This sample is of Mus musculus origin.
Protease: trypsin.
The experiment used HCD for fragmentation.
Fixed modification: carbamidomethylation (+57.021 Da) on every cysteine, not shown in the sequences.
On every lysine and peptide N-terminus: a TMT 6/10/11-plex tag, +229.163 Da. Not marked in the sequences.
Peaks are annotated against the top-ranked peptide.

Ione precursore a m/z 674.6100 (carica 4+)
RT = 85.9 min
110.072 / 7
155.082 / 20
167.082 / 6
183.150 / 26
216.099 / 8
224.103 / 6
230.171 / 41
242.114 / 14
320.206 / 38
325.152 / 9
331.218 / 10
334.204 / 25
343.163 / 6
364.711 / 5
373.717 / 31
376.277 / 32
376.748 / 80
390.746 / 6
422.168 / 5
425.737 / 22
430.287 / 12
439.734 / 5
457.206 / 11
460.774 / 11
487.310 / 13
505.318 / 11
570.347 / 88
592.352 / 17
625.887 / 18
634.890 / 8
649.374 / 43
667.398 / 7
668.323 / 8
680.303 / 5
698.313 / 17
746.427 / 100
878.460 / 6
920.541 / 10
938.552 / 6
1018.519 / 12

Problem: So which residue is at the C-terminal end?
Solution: Lysine [K].

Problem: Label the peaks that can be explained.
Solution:
m/z 376.277: y1 +K
m/z 505.318: y2 +E
m/z 592.352: y3 +S
m/z 649.374: y4 +G
m/z 746.427: y5 +P
m/z 373.717: y5(2+)
m/z 331.218: b1 +T
m/z 430.287: b2 +V
m/z 487.310: b3 +G
m/z 668.323: b4 +T[Phospho]
m/z 878.460: b6 +PI
m/z 364.711: y5-H2O(2+)
m/z 570.347: b4-H3PO4
m/z 667.398: b5-H3PO4
m/z 938.552: b8-H3PO4
m/z 1018.519: b8-H2O
m/z 155.082: PG internal
m/z 216.099: TN internal
m/z 224.103: PGS-H2O internal
m/z 242.114: PGS internal
m/z 343.163: PGST internal
m/z 457.206: PGSTN internal
m/z 230.171: intact tag

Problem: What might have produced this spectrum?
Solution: TVGT[Phospho]PIASVPGSTNTGTVPGSEK, 0.99

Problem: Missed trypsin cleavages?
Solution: Count: 0.

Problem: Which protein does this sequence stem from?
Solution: 26S proteasome non-ATPase regulatory subunit 1 (Psmd1, Q3TXS7), residues 270 to 292.

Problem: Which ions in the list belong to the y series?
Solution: y1, y2, y3, y4 and y5.

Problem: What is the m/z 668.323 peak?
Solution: The peak at m/z 668.323 belongs to b4, i.e. the first 4 residues (TVGT), charge 1+.